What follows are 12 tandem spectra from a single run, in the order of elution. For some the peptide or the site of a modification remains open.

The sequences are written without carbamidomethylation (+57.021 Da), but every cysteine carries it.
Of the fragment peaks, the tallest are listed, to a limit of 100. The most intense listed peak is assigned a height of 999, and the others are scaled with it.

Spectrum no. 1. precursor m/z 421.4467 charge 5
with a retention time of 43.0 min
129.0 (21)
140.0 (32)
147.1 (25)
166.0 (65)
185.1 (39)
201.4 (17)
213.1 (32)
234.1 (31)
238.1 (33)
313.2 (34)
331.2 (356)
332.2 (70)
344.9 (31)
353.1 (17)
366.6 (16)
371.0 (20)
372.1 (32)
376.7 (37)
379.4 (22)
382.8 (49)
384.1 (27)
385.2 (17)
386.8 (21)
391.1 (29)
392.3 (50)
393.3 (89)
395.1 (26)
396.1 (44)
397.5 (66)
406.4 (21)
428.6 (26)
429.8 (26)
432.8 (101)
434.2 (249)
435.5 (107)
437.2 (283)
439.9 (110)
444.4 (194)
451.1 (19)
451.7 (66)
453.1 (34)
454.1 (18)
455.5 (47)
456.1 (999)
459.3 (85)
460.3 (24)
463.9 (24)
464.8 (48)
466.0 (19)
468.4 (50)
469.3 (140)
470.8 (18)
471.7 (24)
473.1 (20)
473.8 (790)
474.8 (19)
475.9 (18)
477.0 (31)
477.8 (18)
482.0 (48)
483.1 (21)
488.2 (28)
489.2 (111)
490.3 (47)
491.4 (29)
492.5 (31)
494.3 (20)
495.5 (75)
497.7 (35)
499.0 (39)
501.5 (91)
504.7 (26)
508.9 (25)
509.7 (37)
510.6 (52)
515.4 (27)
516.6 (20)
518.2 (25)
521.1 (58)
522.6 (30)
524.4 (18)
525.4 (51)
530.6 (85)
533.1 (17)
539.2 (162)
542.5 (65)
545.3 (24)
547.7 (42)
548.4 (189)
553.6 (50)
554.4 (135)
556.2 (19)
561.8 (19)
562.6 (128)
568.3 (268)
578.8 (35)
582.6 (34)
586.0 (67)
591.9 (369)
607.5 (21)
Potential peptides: no confident match

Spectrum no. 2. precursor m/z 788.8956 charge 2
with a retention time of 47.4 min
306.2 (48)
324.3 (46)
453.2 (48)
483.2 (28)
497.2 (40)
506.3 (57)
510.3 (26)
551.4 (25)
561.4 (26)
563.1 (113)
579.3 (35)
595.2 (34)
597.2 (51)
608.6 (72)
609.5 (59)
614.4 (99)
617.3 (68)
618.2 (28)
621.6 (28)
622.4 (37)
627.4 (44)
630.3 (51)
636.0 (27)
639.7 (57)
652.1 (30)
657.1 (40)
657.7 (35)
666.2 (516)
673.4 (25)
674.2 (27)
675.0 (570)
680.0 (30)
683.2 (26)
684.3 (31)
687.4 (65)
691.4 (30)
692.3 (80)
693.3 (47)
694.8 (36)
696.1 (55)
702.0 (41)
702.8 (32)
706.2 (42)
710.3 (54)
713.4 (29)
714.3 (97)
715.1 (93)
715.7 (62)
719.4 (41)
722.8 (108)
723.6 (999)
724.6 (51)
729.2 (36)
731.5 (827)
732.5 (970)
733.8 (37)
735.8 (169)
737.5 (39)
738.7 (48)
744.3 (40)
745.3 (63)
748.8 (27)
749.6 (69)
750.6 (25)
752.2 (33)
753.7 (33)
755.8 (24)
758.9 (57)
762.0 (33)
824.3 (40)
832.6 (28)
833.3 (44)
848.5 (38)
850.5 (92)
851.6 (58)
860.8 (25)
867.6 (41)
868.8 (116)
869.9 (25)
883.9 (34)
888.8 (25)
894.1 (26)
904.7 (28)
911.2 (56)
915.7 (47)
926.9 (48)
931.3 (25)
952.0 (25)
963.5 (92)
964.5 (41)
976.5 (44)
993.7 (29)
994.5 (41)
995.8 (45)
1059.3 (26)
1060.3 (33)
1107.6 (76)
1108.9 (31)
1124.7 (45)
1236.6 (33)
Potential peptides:
* DAHEGSLPRPRNDI, firm, 99%
PTMs: none
Formula: C65H105N23O23
Explained intensity: 40%
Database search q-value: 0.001
Source protein: Ubiquitin-activating enzyme E1 1 (ptr3, O94609)
Residues: 303-316
Protein's organism: Schizosaccharomyces pombe
Order taken from the database: A2-H3, S6-L7, P8-R9, P10-N12
Marked peaks: y_5 = 614.4, y_7 = 867.6, y_10 = 1124.7, y_10++ = 563.1, y_13++ = 731.5, b_3 = 324.3, b_4 = 453.2, b_5 = 510.3, b_7 = 710.3, b_9 = 963.5, b_12++ = 666.2, b_13++ = 723.6, y_7-NH3 = 850.5, b_6-H2O = 579.3, b_7-H2O = 692.3, b_13-H2O++ = 714.3, y_7-NH3 isotope = 851.6, b_9 isotope = 964.5

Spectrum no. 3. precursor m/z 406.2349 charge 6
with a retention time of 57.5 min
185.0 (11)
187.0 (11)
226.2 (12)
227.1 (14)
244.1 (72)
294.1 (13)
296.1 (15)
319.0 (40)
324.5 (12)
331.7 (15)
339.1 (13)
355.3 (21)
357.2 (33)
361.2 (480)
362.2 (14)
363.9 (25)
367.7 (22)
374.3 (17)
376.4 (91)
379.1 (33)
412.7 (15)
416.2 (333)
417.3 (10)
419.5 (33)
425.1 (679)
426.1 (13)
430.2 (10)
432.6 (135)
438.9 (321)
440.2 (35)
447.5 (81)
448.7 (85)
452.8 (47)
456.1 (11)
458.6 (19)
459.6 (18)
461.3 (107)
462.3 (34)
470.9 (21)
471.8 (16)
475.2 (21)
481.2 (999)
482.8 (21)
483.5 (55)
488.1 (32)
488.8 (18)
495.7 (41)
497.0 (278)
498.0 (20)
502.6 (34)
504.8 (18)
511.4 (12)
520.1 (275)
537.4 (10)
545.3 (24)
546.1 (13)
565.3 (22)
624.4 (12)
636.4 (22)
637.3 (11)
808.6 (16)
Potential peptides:
* DQIPVRVLAPAPQERFRRRQ, good, 90%
PTMs: none
Formula: C106H178N38O28
Explained intensity: 33%
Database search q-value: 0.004
Source protein: Small ribosomal subunit protein eS17A (rps1701, O42984)
Residues: 112-131
Protein's organism: Schizosaccharomyces pombe
Order taken from the database: D1-Q2, P4-R6, V7-L8, A11-Q20
Marked peaks: y_10+++ = 448.7, y_11+++ = 481.2, b_2 = 244.1, b_3 = 357.2, b_6++ = 355.3, b_8++ = 461.3, b_9++ = 497.0, b_10++ = 545.3

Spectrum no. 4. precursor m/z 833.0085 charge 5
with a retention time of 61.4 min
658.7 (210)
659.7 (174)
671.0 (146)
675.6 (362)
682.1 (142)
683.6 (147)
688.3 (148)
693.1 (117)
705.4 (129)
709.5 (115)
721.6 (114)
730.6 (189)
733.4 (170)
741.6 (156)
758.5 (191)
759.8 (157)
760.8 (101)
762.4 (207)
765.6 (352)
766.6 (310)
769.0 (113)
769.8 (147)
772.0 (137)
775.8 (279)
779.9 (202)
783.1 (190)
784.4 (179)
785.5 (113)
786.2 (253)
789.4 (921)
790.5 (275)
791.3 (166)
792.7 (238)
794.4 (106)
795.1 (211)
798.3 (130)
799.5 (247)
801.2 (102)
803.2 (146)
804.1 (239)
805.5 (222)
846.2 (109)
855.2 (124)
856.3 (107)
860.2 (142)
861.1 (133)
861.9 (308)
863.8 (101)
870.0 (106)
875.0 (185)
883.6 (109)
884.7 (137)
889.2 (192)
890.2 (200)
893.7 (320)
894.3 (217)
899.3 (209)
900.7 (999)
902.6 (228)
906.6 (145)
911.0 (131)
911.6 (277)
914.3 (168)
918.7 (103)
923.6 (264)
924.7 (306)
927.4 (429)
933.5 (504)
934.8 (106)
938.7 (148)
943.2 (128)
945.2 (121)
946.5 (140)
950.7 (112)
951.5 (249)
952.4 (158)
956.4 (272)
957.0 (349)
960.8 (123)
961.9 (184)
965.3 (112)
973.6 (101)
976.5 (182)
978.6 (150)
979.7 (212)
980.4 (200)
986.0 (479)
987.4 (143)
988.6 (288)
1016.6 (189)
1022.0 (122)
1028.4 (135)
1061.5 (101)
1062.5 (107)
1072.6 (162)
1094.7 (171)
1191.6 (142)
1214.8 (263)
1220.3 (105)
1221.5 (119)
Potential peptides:
* [Acetyl]-SAEQEKKTQGTTKEEQKSSFASEDVASKQTEEAKAVFG, good, 85%
* something else, speculative, 15%
PTMs: acetylation on the N-terminus
Formula: C175H282N48O69
Explained intensity: 10%
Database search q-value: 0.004
Source protein: Ran-specific GTPase-activating protein 1 (sbp1, Q09717)
Residues: 2-39
Protein's organism: Schizosaccharomyces pombe
Order taken from the database: S1-Q9, G10-K17, S18-A21, S22-E23, D24-Q29, T30-G38
Marked peaks: y_9 = 951.5, y_21++ = 1094.7, b_9 = 1072.6, b_21+++ = 789.4, b_23+++ = 861.9, y_9 isotope = 952.4

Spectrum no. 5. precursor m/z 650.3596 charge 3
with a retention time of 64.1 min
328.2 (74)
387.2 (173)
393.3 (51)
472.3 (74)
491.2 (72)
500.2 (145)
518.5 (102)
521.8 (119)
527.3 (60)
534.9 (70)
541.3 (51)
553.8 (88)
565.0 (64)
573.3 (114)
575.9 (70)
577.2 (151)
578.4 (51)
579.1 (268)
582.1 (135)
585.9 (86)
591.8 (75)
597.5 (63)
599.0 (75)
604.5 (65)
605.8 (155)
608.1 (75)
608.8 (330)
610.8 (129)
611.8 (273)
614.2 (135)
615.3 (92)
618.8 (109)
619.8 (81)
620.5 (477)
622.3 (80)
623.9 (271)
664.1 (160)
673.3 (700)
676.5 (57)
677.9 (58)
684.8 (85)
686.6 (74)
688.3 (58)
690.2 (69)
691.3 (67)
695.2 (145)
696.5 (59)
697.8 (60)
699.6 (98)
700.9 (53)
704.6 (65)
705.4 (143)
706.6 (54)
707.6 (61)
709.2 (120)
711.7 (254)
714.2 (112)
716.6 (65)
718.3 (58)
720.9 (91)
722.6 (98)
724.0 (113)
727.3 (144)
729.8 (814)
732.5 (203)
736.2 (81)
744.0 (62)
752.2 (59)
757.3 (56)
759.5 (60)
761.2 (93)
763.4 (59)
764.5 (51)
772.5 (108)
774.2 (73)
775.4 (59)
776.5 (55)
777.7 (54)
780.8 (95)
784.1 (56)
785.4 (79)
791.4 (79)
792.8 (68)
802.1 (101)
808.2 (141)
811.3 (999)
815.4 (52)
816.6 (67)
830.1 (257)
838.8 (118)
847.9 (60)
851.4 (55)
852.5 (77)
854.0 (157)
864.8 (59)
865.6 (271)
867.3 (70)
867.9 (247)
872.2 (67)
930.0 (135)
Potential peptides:
* DVRHPPKPTKSTLMTIAG, tentative, 60%
* something else, tentative, 40%
Marked peaks: b_13++ = 729.8, b_6-H2O = 684.8, y_6 or b_5 = 605.8, y_13++ or b_12++ = 673.3

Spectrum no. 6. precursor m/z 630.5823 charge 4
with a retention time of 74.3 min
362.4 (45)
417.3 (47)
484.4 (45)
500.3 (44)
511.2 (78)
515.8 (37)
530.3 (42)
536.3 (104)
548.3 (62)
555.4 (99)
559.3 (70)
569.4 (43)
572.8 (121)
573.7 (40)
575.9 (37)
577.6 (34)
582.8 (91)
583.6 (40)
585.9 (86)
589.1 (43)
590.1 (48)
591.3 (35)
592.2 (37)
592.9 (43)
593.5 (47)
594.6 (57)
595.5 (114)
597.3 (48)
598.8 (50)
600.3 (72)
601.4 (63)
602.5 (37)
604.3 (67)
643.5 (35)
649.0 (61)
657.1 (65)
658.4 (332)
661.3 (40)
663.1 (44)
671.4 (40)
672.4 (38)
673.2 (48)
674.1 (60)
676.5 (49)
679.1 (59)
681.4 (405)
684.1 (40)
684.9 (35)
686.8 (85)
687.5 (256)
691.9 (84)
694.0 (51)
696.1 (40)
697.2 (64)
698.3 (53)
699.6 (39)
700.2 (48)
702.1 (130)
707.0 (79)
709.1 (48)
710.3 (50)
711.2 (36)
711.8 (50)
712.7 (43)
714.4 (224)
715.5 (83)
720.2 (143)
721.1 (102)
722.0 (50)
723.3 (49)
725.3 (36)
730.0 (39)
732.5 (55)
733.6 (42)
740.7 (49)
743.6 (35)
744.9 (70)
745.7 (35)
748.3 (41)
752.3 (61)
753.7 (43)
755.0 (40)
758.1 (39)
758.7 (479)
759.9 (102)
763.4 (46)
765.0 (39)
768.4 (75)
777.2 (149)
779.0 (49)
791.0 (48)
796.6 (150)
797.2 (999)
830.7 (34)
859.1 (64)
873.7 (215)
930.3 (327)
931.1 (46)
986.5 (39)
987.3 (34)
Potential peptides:
* DIHHTVSKTRLSPSGEIISVDDL, good, 90%
PTMs: none
Formula: C108H179N31O38
Explained intensity: 32%
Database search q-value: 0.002
Source protein: Uncharacterized protein C24B11.08c (SPAC24B11.08c, Q09895)
Residues: 98-120
Protein's organism: Schizosaccharomyces pombe
Order taken from the database: D1-T5, V6-E16, S19-V20
Marked peaks: y_5 = 548.3, y_6 = 661.3, b_5 = 604.3, b_16++ = 873.7, b_16+++ = 582.8, b_17++ = 930.3, b_18+++ = 658.4, b_20+++ = 720.2, b_21+++ = 758.7, b_22+++ = 797.2

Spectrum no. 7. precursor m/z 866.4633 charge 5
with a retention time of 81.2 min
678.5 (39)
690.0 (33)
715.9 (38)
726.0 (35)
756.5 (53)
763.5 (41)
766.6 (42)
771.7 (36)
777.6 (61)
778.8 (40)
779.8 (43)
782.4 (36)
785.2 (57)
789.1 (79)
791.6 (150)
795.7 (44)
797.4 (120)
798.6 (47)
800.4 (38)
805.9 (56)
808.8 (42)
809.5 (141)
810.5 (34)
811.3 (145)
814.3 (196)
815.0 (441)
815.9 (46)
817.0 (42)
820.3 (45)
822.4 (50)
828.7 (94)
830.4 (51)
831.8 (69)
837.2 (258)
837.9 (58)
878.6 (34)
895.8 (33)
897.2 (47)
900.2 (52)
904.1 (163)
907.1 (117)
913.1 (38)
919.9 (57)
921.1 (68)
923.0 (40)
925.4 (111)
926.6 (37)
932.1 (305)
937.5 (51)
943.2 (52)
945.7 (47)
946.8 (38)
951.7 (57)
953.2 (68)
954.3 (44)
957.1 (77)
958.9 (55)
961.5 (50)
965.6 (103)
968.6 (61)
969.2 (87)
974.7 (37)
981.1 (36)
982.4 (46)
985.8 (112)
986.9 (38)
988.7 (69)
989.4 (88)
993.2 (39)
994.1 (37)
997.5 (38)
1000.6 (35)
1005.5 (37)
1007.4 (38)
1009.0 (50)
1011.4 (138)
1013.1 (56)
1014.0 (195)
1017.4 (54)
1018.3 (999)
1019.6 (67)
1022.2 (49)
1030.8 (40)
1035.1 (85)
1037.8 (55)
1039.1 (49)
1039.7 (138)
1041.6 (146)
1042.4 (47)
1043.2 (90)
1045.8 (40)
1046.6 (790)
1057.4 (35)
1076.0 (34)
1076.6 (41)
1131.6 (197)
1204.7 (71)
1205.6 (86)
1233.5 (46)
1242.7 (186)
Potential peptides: not identified

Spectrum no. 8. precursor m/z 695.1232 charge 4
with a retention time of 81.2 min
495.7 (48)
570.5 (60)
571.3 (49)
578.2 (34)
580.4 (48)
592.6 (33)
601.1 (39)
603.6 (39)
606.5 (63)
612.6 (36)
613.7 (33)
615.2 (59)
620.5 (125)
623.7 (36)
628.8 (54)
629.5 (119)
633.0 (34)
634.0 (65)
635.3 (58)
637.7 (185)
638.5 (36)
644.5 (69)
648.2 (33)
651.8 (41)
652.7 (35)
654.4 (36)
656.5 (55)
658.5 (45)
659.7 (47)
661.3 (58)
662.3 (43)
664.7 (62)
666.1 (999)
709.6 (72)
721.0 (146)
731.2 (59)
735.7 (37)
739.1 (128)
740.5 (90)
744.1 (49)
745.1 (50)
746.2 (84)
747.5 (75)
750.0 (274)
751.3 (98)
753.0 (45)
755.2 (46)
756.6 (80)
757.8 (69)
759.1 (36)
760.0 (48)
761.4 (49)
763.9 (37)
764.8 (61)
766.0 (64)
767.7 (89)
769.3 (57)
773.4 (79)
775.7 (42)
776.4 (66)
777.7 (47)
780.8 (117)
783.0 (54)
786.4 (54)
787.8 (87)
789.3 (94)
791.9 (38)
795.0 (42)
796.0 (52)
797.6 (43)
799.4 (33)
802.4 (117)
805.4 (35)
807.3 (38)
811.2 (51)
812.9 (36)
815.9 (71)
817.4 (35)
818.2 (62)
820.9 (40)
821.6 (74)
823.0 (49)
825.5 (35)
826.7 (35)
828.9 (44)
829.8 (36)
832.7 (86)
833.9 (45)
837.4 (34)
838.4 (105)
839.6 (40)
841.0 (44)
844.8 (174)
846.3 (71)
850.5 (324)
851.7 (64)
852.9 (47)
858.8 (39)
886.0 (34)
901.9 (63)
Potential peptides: unidentified

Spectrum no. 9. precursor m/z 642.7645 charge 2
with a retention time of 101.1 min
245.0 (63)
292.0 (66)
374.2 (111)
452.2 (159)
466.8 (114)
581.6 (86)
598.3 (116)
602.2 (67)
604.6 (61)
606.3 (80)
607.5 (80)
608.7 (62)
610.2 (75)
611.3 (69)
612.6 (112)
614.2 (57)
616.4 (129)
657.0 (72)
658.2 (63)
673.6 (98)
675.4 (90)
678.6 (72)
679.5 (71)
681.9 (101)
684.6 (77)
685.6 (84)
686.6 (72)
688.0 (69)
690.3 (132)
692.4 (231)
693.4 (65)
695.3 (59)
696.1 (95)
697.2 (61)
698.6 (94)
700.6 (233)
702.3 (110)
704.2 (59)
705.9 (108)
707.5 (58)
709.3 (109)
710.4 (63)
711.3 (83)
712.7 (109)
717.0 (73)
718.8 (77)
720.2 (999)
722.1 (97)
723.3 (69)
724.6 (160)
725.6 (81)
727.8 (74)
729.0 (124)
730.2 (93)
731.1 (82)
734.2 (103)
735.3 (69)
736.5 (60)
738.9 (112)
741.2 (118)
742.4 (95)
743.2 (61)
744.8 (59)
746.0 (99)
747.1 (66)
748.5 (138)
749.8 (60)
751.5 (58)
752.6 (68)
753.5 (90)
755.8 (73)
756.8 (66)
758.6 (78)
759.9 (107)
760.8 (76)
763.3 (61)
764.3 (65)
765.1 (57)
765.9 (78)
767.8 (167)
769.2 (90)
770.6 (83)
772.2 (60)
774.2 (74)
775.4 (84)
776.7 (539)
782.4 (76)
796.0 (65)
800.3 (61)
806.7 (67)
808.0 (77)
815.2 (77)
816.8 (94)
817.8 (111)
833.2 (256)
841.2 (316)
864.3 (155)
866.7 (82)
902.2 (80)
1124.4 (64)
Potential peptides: no reliable match

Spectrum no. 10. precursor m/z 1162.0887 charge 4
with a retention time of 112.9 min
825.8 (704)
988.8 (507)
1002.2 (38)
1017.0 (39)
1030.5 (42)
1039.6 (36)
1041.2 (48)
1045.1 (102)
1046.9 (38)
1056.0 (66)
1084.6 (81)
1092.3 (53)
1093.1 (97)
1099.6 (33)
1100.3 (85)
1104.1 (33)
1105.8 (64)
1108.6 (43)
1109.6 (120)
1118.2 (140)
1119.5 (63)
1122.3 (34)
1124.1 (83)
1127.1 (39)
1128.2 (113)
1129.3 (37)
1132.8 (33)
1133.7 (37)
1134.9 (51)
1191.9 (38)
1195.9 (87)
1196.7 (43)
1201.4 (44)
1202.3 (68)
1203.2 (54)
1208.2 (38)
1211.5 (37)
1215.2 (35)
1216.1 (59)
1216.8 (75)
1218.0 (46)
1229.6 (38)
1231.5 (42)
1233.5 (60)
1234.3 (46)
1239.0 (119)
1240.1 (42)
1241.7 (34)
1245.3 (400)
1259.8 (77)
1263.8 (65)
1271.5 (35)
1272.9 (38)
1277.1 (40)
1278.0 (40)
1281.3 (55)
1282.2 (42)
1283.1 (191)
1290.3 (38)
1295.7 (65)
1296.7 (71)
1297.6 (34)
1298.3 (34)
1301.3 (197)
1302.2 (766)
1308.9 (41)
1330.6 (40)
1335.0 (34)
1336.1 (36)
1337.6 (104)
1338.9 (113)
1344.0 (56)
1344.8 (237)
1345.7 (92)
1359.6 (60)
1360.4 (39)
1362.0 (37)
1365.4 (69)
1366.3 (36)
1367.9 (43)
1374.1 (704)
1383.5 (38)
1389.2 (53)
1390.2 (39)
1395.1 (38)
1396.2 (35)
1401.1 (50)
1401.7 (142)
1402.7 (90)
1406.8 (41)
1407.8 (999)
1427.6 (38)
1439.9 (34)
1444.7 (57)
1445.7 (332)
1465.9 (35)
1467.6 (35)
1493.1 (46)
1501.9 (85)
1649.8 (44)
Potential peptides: unidentified

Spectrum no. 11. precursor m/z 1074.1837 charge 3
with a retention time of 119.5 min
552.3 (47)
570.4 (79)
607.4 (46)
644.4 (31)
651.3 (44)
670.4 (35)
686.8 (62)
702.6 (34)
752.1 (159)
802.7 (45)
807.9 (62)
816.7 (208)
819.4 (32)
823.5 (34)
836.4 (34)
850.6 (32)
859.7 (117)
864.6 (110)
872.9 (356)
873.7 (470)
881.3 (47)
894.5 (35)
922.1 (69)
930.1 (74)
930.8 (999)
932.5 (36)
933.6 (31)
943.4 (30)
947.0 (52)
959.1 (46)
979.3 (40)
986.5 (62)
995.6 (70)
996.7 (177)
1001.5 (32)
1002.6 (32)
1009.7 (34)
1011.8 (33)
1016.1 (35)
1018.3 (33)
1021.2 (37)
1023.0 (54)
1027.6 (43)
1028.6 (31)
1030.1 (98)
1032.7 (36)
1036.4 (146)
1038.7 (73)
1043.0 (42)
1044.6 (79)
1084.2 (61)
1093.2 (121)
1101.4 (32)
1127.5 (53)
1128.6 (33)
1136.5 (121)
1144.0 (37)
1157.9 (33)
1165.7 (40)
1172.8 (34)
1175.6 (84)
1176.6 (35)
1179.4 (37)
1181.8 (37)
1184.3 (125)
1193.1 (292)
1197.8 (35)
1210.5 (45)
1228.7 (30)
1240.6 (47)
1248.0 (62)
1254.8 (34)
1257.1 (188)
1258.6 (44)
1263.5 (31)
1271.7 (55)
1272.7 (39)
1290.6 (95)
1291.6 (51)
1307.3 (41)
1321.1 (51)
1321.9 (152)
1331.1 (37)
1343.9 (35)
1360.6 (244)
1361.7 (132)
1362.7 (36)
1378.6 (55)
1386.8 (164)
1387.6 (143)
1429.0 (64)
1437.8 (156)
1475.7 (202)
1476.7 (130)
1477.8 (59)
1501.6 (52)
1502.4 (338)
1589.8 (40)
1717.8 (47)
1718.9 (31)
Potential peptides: unassigned

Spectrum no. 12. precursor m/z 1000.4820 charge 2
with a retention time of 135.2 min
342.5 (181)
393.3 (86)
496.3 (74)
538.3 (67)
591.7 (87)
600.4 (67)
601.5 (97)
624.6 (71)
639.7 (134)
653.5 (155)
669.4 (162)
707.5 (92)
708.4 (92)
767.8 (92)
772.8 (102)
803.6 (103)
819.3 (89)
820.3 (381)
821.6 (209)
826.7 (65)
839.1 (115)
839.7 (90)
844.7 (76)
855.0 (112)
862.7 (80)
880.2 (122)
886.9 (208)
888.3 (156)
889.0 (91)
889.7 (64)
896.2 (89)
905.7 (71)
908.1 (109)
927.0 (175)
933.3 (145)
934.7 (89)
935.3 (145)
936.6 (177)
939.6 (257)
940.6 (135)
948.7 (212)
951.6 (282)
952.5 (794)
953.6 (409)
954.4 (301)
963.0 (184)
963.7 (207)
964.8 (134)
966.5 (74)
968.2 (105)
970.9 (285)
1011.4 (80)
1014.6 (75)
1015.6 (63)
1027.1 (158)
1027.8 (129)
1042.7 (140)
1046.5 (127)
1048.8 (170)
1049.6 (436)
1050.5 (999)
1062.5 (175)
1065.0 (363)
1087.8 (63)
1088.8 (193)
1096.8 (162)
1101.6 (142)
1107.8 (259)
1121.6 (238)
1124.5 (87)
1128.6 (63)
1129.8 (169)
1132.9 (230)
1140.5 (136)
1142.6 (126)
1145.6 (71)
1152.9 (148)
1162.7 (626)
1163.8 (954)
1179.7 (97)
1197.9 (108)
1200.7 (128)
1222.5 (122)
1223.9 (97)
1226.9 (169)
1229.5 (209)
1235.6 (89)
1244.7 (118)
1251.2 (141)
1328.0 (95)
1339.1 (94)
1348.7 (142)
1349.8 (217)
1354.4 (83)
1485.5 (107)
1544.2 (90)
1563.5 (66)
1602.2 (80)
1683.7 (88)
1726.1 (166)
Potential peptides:
* DEYMISVLPDDSVLFSLG, good, 90%
PTMs: none
Formula: C90H138N18O31S
Explained intensity: 24%
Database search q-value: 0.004
Source protein: Ribosomal protein arginine N-methyltransferase rmt3 (rmt3, O13648)
Residues: 128-145
Protein's organism: Schizosaccharomyces pombe
Order taken from the database: D1-I5, S6-V7, D11-G18
Marked peaks: y_9 = 952.5, y_10 = 1049.6, y_11 = 1162.7, y_13 = 1348.7, b_8 = 951.6, b_10 = 1163.8, b_7-H2O = 820.3, b_10-H2O = 1145.6, y_9 isotope = 953.6

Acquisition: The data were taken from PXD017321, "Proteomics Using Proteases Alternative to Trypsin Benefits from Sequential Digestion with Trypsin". The sample originates from Schizosaccharomyces pombe OY26. Recorded for this sample: strain: oy26; material: whole cell lysate; extract: in-gel digest with AspN. Protease: Asp-N. Spectra were acquired by CID fragmentation; the instrument was LTQ Orbitrap Elite. Fragment tolerance: 0.5 m/z.